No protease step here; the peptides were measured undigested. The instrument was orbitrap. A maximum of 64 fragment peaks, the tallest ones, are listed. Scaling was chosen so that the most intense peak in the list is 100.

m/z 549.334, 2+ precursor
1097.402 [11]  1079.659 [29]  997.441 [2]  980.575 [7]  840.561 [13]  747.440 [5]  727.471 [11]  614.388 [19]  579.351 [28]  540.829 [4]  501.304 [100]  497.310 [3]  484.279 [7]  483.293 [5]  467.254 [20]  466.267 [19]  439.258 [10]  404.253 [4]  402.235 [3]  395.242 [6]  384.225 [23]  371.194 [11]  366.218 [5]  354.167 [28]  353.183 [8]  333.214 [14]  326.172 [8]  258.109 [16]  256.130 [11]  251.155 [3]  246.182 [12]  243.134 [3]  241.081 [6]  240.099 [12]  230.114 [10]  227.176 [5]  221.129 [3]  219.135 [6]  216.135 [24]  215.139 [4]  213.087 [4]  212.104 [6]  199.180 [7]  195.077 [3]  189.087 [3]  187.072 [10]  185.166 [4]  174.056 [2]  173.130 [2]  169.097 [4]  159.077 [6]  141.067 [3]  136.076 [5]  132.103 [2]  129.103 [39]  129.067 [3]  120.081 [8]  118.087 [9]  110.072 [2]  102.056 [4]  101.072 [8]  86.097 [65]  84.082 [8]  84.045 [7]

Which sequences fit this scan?
QEILIPASKV
Reliability: 99%

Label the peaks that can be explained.
501.304 = y5; 86.097 = immonium L/I; 579.351 = b5-18; 354.167 = b3-17; 216.135 = SK internal; 384.225 = PASK internal; 467.254 = b4-17; 466.267 = b4-18; 614.388 = y6; 258.109 = b2; 333.214 = y3; 840.561 = y8; 246.182 = y2; 240.099 = b2-18; 727.471 = y7; 256.130 = PAS internal; 371.194 = b3; 230.114 = a2; 118.087 = y1; 353.183 = b3-18; 84.082 = immonium K-17; 101.072 = a1; 84.045 = immonium E-18; 980.575 = b9; 484.279 = b4; 199.180 = IL-28 internal; 241.081 = b2-17; 159.077 = AS internal; 227.176 = IL internal; 483.293 = y5-18; 747.440 = b7-18; 169.097 = PA internal; 215.139 = EI-28 internal; 102.056 = immonium E; 404.253 = y4; 251.155 = y5(2+); 141.067 = AS-18 internal; 243.134 = EI internal

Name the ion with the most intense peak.
The signal at m/z 501.304 is annotated y5: the last 5 residues (PASKV), charge 1+.

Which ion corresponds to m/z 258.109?
The peak at m/z 258.109 is b2: the first 2 residues (QE), charge 1+.